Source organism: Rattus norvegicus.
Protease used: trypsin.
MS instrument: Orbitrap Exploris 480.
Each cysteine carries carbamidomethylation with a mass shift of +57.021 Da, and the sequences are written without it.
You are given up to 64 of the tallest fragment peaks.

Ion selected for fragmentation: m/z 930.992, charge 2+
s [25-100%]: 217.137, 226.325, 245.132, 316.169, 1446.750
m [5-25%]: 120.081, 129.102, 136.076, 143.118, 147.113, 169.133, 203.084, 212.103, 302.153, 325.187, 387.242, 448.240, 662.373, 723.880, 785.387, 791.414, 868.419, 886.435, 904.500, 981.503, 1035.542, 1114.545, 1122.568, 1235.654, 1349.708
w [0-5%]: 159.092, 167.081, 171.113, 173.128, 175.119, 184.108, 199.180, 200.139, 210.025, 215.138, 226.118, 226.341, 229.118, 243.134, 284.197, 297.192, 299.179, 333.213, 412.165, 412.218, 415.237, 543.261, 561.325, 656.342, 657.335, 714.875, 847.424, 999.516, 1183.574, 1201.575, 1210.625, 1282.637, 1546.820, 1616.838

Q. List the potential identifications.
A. LMAVPNLSMLETIDSVK
Posterior probability: 0.99

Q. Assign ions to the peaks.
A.
- y1-H2O, 129.102
- internal AV-CO, 143.118
- y1, 147.113
- internal AV, 171.113
- internal PN-CO, 184.108
- internal MA, 203.084
- internal PN, 212.103
- internal TI, 215.138
- a2, 217.137
- internal ID, 229.118
- internal LE, 243.134
- b2, 245.132
- internal MAV, 302.153
- b3, 316.169
- internal PNL, 325.187
- y3, 333.213
- a4, 387.242
- internal PNLS, 412.218
- b4, 415.237
- y4, 448.240
- internal PNLSM, 543.261
- y5, 561.325
- internal PNLSML, 656.342
- y6, 662.373
- y13-H2O 2+, 714.875
- y13 2+, 723.880
- y7, 791.414
- y8, 904.500
- y9, 1035.542
- y10, 1122.568
- y11, 1235.654
- y12, 1349.708
- y13, 1446.750

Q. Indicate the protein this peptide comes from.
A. Pyridoxal phosphate homeostasis protein (Plpbp, A0ABK0LN13), residues 105 to 121.

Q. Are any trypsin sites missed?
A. No missed sites.

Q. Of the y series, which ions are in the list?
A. y1, y3, y4, y5, y6, y7, y8, y9, y10, y11, y12 and y13.